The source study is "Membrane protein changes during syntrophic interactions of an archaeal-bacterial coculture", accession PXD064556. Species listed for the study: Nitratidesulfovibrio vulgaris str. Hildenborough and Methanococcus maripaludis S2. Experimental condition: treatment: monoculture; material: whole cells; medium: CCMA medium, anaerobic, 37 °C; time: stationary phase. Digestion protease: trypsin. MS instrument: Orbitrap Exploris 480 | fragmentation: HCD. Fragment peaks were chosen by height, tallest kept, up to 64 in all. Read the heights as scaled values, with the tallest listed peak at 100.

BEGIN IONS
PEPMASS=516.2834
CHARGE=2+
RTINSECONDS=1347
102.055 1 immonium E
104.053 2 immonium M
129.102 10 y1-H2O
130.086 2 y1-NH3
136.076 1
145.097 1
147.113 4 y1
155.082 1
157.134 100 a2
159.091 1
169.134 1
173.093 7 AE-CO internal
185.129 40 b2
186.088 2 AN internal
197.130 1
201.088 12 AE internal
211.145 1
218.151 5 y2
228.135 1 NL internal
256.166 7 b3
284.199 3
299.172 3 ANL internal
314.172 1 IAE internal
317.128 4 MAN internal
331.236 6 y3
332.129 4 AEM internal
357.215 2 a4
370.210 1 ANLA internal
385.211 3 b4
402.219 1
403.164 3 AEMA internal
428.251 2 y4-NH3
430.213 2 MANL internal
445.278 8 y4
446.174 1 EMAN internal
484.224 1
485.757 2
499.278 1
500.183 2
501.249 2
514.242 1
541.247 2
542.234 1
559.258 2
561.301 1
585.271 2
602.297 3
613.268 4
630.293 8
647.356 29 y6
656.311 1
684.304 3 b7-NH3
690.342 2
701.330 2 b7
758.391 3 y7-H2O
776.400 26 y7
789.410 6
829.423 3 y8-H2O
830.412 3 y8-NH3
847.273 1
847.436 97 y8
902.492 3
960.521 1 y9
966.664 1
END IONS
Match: AIAEMANLAK - 50% or AIAEMANIAK - 50%
The sequence fits with Ile and with Leu.